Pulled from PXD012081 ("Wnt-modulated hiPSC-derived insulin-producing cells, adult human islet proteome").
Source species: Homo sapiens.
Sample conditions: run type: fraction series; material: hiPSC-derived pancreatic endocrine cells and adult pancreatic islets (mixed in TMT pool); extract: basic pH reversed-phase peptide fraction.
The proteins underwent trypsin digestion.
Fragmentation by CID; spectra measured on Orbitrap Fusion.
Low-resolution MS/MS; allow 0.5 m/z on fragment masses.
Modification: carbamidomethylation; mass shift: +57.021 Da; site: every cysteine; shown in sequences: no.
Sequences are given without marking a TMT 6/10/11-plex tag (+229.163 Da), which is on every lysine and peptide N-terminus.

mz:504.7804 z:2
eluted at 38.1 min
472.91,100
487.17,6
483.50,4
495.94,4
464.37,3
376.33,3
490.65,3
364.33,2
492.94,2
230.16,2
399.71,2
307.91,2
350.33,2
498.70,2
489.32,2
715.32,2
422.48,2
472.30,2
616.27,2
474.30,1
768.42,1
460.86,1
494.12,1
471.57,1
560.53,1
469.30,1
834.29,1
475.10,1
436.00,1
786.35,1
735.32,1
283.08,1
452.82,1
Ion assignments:
495.94: precursor-H2O++
Rank 1: VAGM[Oxidation]MVR, weak, 45% / VAGMM[Oxidation]VR, weak, 45%
Taxon: Homo sapiens | Neutral mass: 1007.546 Da